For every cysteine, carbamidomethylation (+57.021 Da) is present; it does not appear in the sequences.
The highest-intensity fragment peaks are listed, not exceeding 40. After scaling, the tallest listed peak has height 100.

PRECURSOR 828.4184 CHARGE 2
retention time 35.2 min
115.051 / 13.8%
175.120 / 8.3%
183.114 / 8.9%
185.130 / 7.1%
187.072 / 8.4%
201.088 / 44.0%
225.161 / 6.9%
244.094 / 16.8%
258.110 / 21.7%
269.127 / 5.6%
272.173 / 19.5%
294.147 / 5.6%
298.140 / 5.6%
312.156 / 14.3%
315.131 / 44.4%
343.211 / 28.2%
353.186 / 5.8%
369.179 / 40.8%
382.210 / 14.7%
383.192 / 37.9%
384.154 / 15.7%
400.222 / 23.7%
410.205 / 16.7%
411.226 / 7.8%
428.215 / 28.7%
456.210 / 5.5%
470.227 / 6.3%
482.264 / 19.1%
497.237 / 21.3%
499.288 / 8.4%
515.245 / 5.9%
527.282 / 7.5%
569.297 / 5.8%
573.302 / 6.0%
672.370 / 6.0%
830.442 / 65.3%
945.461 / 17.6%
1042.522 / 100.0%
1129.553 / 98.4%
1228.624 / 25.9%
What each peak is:
175.120	y1 +R
272.173	y2 +P
343.211	y3 +A
573.302	y5 +TE
672.370	y6 +V
830.442	y8 +GT
945.461	y9 +D
1042.522	y10 +P
1129.553	y11 +S
1228.624	y12 +V
115.051	b2 +GG
244.094	b3 +E
315.131	b4 +A
428.215	b5 +L
527.282	b6 +V
410.205	b5-H2O
400.222	a5
499.288	a6
185.130	internal-AL
187.072	internal-GE
201.088	internal-EA
258.110	internal-GEA
298.140	internal-EAP
470.227	internal-PDGTV
Top hit: GGEALVSPDGTVTEAPR (99%)
Mods: none
Formula: C69H114N20O27
Calculated monoisotopic mass: 1654.8162 Da
Share of listed intensity explained: 74%
Bonds covered: 13 of 16
From protein: Adenosylhomocysteinase 3 (AHCYL2, Q96HN2)
Taxon: Homo sapiens
Order taken from the database: G10-T11, T13-E14

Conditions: The material is from Homo sapiens. Fragment ions were generated by HCD.